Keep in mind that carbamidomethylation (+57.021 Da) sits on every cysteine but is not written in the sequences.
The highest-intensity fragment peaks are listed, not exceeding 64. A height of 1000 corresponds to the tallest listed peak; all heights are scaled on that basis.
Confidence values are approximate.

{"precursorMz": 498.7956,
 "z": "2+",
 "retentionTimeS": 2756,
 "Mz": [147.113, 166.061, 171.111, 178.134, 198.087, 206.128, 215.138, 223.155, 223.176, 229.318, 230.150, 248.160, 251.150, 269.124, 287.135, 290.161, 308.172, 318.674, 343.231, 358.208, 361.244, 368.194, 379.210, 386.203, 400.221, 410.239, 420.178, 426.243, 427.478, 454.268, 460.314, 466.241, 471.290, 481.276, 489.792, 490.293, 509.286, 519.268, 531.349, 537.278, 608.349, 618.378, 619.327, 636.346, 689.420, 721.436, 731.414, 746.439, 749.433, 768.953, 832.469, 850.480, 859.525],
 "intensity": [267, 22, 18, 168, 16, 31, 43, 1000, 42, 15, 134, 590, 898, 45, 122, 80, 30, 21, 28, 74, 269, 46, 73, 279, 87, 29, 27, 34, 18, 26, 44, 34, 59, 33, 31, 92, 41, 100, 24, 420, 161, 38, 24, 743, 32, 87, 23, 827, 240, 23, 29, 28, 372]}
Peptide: HLGASAVITK
ID confidence: 99%
Close rivals: none
Elemental formula: C44H77N13O13; Monoisotopic mass: 995.5764 Da; Precursor error: +0.3 ppm; Matched intensity: 85%; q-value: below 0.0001; Species: Bdellovibrio bacteriovorus; Observed mass: 995.577 Da
Peaks accounted for: 223.16 = a2 | 251.15 = b2 | 746.44 = y8 | 636.35 = b7 | 248.16 = y2 | 537.28 = b6 | 859.53 = y9 | 361.24 = y3 | 147.11 = y1 | 749.43 = b8 | 608.35 = a7 | 230.15 = y2-H2O | 287.14 = internal GASA | 519.27 = b6-H2O | 721.44 = a8 | 290.16 = b3-H2O | 379.21 = b4 | 460.31 = y4 | 215.14 = internal IT | 509.29 = a6 | 618.38 = y6 | 466.24 = b5 | 689.42 = y7 | 489.79 = precursor-H2O^2 | 308.17 = b3 | 832.47 = b9-H2O | 850.48 = b9 | 343.23 = y3-H2O | 531.35 = y5 | 731.41 = b8-H2O | 318.67 = b7^2 | 171.11 = internal LG

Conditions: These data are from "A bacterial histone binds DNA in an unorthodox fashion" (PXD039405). Experimental condition: organism: Bdellovibrio bacteriovorus; material: cells; extract: whole cell extract; method: Q Exactive, HCD, 120 min gradient. The proteins had been digested by trypsin. How were the ions fragmented? By HCD.